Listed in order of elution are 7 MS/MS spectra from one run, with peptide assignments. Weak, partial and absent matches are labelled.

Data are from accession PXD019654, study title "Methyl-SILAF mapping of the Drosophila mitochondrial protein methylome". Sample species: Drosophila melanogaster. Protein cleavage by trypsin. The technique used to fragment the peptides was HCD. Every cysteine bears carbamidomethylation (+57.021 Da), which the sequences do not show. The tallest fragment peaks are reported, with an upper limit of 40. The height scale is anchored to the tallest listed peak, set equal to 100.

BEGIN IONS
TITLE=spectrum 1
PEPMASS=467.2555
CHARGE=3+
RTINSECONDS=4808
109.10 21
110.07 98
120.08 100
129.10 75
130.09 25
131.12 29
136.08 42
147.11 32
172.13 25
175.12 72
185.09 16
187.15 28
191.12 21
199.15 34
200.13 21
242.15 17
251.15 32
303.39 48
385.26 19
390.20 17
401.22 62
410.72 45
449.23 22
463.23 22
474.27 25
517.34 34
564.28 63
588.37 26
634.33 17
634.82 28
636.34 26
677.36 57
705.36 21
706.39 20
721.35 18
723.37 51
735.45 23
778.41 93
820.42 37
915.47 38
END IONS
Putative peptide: IQELHTLYPER as its M+1 isotope
Conf.: 0.99
Also possible: n/a
Ion assignments: imm. H = 110.07, imm. Y = 136.08, y_1+ = 175.12, b_2+ = 242.15, int(LH) = 251.15, y_3+ = 401.22, y_7-H2O++ = 449.23, y_4+ = 564.28, y_10-H2O++ = 634.33, y_10-NH3++ = 634.82, y_5+ = 677.36, b_6-NH3+ = 705.36, y_6+ = 778.41, y_7+ = 915.47

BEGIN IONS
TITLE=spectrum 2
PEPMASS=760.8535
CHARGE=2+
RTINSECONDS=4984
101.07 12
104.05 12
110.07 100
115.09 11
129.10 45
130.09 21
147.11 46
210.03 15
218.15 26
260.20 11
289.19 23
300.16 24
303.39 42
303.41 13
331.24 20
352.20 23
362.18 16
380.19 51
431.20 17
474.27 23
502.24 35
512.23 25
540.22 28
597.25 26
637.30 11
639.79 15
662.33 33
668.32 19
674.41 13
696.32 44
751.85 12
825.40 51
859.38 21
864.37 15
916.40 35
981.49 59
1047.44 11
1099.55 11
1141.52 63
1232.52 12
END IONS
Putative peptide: (+27.99)-ITHCGVYGMGQAAK
Conf.: 0.85
Also possible: n/a
Ion assignments: imm. Q = 101.07, imm. M = 104.05, imm. H = 110.07, y_1-H2O+ = 129.10, y_1-NH3+ = 130.09, y_1+ = 147.11, y_2+ = 218.15, y_3+ = 289.19, a_3+ = 352.20, b_3-H2O+ = 362.18, b_3+ = 380.19, y_5+ = 474.27, a_4+ = 512.23, b_4+ = 540.22, b_5+ = 597.25, y_12++ = 639.79, y_7+ = 662.33, a_6+ = 668.32, b_6+ = 696.32, p-H2O++ = 751.85, y_8+ = 825.40, b_7+ = 859.38, b_8+ = 916.40, y_10+ = 981.49, b_9+ = 1047.44, y_11+ = 1141.52, b_11+ = 1232.52

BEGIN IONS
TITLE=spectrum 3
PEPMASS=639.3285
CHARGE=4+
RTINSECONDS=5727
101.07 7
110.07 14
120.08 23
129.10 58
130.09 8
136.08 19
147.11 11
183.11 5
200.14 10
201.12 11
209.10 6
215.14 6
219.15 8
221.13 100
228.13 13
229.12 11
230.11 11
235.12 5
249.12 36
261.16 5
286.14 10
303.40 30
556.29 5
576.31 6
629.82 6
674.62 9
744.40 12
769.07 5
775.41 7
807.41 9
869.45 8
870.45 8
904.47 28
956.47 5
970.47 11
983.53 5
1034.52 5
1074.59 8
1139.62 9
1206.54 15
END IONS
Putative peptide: TFVEGVGDKGDVVSMKPHFVYNK as its M+1 isotope
Conf.: 0.60
Also possible: n/a
Ion assignments: imm. H = 110.07, imm. F = 120.08, y_1-H2O+ = 129.10, y_1-NH3+ = 130.09, imm. Y = 136.08, y_1+ = 147.11, int(VE-CO) = 201.12, a_2+ = 221.13, int(VE) = 229.12, int(PH) = 235.12, b_2+ = 249.12, y_2+ = 261.16, int(VEG) = 286.14, y_21+++ = 769.07, y_7+ = 904.47

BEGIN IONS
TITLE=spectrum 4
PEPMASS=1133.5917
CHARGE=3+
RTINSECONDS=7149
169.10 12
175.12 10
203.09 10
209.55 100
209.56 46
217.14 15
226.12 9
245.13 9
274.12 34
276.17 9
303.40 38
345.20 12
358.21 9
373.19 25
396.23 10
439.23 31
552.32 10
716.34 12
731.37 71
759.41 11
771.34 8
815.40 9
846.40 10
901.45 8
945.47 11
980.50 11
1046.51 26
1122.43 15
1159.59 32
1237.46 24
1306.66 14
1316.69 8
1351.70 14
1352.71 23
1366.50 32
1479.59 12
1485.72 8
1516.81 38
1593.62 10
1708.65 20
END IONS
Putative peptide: MAAVVDEVEKSPQTPAVQPIFITVDPERDSK as its M+2 isotope
Conf.: 0.90
Also possible: n/a
Ion assignments: b_2+ = 203.09, b_3+ = 274.12, a_4+ = 345.20, int(PIF) = 358.21, b_4+ = 373.19, int(PAVQ) = 396.23, b_7+ = 716.34, y_6+ = 731.37, b_8+ = 815.40, y_7+ = 846.40, y_8+ = 945.47, b_19-H2O++ = 980.50, y_9+ = 1046.51, y_11+ = 1306.66, b_14+ = 1485.72, y_13+ = 1516.81

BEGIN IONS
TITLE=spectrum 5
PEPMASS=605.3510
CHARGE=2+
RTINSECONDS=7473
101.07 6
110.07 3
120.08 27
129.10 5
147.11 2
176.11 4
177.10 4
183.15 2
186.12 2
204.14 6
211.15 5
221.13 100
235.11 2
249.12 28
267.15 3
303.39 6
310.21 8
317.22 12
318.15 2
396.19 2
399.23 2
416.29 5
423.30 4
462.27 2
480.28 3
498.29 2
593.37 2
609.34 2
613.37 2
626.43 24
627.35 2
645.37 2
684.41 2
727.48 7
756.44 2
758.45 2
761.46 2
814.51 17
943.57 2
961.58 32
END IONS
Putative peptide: TFFSTPLVLGK
Conf.: 0.99
Also possible: n/a
Ion assignments: imm. F = 120.08, y_1-H2O+ = 129.10, y_1+ = 147.11, int(PL-CO) = 183.15, y_2-H2O+ = 186.12, y_2+ = 204.14, int(PL) = 211.15, a_2+ = 221.13, int(FS) = 235.11, b_2+ = 249.12, int(PLV) = 310.21, y_3+ = 317.22, b_3+ = 396.19, int(STPL) = 399.23, y_4+ = 416.29, int(PLVL) = 423.30, y_6+ = 626.43, y_7+ = 727.48, y_8+ = 814.51, y_9-H2O+ = 943.57, y_9+ = 961.58

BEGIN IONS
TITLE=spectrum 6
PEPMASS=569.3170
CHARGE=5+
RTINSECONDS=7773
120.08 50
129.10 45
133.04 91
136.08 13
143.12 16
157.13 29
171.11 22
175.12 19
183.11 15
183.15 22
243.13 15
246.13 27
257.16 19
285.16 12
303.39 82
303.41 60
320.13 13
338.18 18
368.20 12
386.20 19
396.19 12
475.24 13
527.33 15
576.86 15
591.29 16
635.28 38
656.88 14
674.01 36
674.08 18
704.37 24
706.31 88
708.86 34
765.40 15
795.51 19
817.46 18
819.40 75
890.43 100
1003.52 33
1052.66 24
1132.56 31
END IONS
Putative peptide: SKKPIVAAISGVCLGGGLELALACHYR as its M+2 isotope
Conf.: 0.98
Also possible: n/a
Ion assignments: imm. C(cam) = 133.04, imm. Y = 136.08, int(VA-CO) = 143.12, int(VA) = 171.11, y_1+ = 175.12, int(LE) = 243.13, int(LGGG) = 285.16, y_2+ = 338.18, y_3+ = 475.24, y_4+ = 635.28, y_5+ = 706.31, y_13++ = 708.86, y_14++ = 765.40, b_8+ = 795.51, y_6+ = 819.40, y_7+ = 890.43, y_8+ = 1003.52, b_11+ = 1052.66, y_9+ = 1132.56

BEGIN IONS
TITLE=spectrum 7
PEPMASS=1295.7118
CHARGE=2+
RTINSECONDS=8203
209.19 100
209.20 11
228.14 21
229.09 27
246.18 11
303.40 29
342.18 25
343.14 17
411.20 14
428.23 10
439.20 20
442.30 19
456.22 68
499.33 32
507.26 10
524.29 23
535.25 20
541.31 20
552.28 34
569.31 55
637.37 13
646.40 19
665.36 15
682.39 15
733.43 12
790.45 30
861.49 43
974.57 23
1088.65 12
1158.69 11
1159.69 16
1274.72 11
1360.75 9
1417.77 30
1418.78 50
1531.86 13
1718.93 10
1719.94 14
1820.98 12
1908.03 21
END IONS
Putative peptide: INNNIISTSTLGSDALLAGSFGPVVK as its M+2 isotope
Conf.: 0.99
Also possible: n/a
Ion assignments: b_2+ = 228.14, int(NN) = 229.09, y_2+ = 246.18, b_3+ = 342.18, int(NNN) = 343.14, a_4+ = 428.23, b_4-NH3+ = 439.20, y_4+ = 442.30, b_4+ = 456.22, y_5+ = 499.33, a_5+ = 541.31, b_5-NH3+ = 552.28, b_5+ = 569.31, y_13++ = 637.37, y_6+ = 646.40, b_6-NH3+ = 665.36, b_6+ = 682.39, y_7+ = 733.43, y_8+ = 790.45, y_9+ = 861.49, y_10+ = 974.57, y_12+ = 1158.69, y_12+ M+1 = 1159.69, y_14+ = 1360.75, y_15+ = 1417.77, y_15+ M+1 = 1418.78, y_18+ = 1718.93, y_18+ M+1 = 1719.94